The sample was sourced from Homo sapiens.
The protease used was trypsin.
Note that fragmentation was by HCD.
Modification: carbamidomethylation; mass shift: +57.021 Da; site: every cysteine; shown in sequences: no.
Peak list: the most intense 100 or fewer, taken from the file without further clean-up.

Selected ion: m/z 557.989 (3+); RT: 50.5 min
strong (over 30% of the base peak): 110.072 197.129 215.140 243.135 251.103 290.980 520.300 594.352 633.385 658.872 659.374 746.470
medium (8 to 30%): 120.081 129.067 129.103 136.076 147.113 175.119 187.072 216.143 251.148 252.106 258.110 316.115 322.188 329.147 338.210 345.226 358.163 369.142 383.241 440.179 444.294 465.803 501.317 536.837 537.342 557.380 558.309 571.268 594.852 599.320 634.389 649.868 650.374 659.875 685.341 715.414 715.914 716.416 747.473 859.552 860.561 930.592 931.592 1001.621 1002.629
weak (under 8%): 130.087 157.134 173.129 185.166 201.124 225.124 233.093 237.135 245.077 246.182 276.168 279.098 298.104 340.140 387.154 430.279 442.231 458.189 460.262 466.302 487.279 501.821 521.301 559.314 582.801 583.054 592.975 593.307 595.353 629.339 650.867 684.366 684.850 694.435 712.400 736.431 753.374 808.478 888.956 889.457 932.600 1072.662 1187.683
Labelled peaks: 110.072 immonium H | 129.103 y1-H2O | 130.087 y1-NH3 | 147.113 y1 | 187.072 internal DA | 215.140 a2 | 216.143 a2 isotope | 225.124 b2-H2O | 237.135 internal HV | 243.135 b2 | 245.077 internal ED | 246.182 y2 | 258.110 internal DAA | 298.104 internal EDA-H2O | 316.115 internal EDA | 329.147 internal DAAA | 338.210 b3-H2O | 358.163 internal LED | 383.241 y3 | 387.154 internal EDAA | 430.279 y7++ | 465.803 y8++ | 466.302 y8++ isotope | 487.279 internal IHHV | 501.317 y9++ | 501.821 y9++ isotope | 520.300 y4 | 521.301 y4 isotope | 536.837 y10++ | 537.342 y10++ isotope | 594.352 y11++ | 594.852 y11++ isotope | 595.353 y11++ 2nd isotope | 633.385 y5 | 634.389 y5 isotope | 649.868 y12-H2O++ | 650.374 y12-H2O++ isotope | 658.872 y12++ | 659.374 y12++ isotope | 659.875 y12++ 2nd isotope | 715.414 y13++ | 715.914 y13++ isotope | 716.416 y13++ 2nd isotope | 746.470 y6 | 747.473 y6 isotope | 859.552 y7 | 860.561 y7 isotope | 930.592 y8 | 931.592 y8 isotope | 932.600 y8 2nd isotope | 1001.621 y9 | 1002.629 y9 isotope | 1072.662 y10 | 1187.683 y11
Match: Q[Deamidated]ILEDAAALIIHHVK
Probability correct: 0.99
Modifications: deamidation on Q1
Calculated mass: 1670.9356 Da
Explained intensity: 61%
Bonds covered: 13 of 14
From protein: Paired amphipathic helix protein Sin3a (SIN3A, Q96ST3)
Residues: 785-799
Precursor neutral mass: 1670.945 Da